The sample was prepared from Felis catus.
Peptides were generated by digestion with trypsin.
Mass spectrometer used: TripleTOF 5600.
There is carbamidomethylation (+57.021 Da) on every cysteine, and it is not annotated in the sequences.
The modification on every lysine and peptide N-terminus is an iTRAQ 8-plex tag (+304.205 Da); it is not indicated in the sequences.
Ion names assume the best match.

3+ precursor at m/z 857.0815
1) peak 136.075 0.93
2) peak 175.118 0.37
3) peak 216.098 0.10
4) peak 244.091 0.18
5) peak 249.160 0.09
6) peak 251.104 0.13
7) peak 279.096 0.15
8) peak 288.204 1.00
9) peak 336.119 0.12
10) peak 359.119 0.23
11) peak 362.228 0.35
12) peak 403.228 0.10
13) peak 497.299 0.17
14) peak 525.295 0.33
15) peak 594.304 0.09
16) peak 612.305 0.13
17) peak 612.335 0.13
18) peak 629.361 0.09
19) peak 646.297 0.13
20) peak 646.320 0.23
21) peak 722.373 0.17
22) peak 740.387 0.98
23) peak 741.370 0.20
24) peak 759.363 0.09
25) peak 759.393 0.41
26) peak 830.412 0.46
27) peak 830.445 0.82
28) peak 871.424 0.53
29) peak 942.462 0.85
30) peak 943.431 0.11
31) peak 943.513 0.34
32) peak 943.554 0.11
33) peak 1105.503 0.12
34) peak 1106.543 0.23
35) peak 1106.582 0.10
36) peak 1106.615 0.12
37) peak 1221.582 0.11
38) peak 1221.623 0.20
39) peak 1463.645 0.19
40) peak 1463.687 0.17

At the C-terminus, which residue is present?
R, that is, arginine.

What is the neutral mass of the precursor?
2568.223 Da, which is the difference m/z − 1.00728 multiplied by 3.

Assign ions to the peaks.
{"Imm-Y": 136.075, "y1": 175.118, "internal-SQ": 216.098, "internal-NE": 244.091, "internal-YS": 251.104, "internal-YD": 279.096, "y2": 288.204, "internal-YDG": 336.119, "internal-NED": 359.119, "b1": 362.228, "y3": 403.228, "a2": 497.299, "b2": 525.295, "b3": 612.335, "y5": 646.320, "b4-H2O": 722.373, "b4": 740.387, "y6": 759.393, "y7": 830.445, "b5": 871.424, "b6": 942.462, "y8": 943.513, "y9": 1106.582, "y10": 1221.623, "b11": 1463.645}

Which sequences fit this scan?
GYSQMAYDGADYIALNEDLR 99%

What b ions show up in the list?
b1, b2, b3, b4, b5, b6 and b11.

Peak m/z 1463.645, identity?
The ion observed at m/z 1463.645 is b11. It represents the first 11 residues (GYSQMAYDGAD), charge 1+.